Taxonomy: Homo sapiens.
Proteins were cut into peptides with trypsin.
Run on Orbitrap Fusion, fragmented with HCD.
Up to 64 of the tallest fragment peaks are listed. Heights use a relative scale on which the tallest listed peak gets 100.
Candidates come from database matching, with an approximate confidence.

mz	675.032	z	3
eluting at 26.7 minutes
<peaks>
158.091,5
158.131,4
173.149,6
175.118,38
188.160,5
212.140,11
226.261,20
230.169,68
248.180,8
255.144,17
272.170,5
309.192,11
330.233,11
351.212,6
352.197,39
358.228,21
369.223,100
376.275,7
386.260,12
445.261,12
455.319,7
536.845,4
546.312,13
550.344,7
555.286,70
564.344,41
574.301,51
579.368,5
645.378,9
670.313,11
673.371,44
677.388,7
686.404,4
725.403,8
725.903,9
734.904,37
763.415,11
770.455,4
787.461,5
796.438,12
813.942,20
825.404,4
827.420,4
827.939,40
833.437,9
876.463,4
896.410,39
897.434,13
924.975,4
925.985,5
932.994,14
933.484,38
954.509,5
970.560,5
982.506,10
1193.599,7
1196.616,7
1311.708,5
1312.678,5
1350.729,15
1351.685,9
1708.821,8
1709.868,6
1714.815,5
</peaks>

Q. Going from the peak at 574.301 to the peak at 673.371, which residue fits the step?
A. gap=99.070; residue=valine (V); residue mass=99.068

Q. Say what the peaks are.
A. y1 +R = 175.118, y2 +P = 272.170, y3 +P = 369.223, y5 +GE = 555.286, y6 +D = 670.313, y8 +PE = 896.410, y10 +PK[TMT6plex] = 1350.729, y11++ +V = 725.403, y13++ +SE = 833.437, b1 +[TMT6plex]-Q = 358.228, b2 +S = 445.261, b3 +E = 574.301, b4 +V = 673.371, b6++ +PK[TMT6plex] = 564.344, b8++ +PE = 677.388, b9++ +D = 734.904, b10++ +G = 763.415, b11++ +E = 827.939, b12++ +P = 876.463, y1-NH3 = 158.091, y2-NH3 = 255.144, y3-H2O = 351.212, y3-NH3 = 352.197, b9-H2O++ = 725.903, a1 = 330.233, a3 = 546.312, a4 = 645.378, internal PK[TMT6plex] = 455.319, internal PK[TMT6plex]PED = 796.438, whole tag = 230.169

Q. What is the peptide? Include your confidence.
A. [TMT6plex]-QSEVPK[TMT6plex]PEDGEPPR - near certain, 99%

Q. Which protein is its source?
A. Protein PRRC2C (PRRC2C, Q9Y520), residues 1379 to 1392.

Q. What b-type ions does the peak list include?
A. b1, b2, b3, b4, b6, b8, b9, b10, b11 and b12.

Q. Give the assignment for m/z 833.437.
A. Ion y13++ is the peak at m/z 833.437: the last 13 residues (SEVPKPEDGEPPR), charge 2+.

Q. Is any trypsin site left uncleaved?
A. None were missed.